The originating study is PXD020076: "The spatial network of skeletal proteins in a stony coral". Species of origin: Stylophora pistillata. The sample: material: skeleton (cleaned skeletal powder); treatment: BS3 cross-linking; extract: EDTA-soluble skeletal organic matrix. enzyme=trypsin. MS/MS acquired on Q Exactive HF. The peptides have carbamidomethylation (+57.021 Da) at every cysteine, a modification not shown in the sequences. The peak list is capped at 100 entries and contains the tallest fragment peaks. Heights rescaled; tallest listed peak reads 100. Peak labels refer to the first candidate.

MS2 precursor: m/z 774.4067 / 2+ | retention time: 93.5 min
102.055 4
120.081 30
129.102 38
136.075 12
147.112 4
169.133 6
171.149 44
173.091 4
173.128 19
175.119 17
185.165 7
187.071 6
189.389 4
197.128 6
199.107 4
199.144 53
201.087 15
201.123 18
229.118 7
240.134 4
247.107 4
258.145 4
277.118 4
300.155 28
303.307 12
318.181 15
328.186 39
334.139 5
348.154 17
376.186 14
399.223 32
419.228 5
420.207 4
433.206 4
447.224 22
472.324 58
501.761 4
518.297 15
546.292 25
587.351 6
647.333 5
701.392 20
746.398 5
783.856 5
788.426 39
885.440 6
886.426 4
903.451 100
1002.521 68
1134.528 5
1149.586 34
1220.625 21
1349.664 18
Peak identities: 903.45: y9, 1002.52: y10, 472.32: y4, 199.14: b2, 171.15: a2, 328.19: b3, 788.43: y8, 1149.59: y11, 399.22: b4, 120.08: F immonium, 300.16: internal-VEA, 546.29: b5, 447.22: internal-VEAF, 1220.63: y12, 701.39: y7, 1349.66: y13, 201.12: internal-VE-CO, 175.12: y1, 348.15: internal-EAF, 518.30: a5, 318.18: internal-AFV, 201.09: internal-EA, 229.12: internal-VE, 587.35: y5, 885.44: y9-H2O, 187.07: internal-N(+0.98)A, 433.21: internal-AFVN(+0.98), 886.43: b9-H2O, 173.09: internal-EA-CO, 501.76: y10++, 102.06: E immonium
Likeliest peptide: VVEAFVN(+0.98)SGGN(+0.98)AILR [high, 99%]
Mods: deamidation on N7 and deamidation on N11
Molecular formula: C68H110N18O23
Calculated mass: 1546.7991 Da
Intensity explained: 81%
Cleavages seen: 10 of 14
From protein: Protocadherin Fat 4 (FAT4, A0A2B4T2G2)
Residues: 3974-3988
Taxon: Stylophora pistillata
Order not shown by the fragments: A12-L14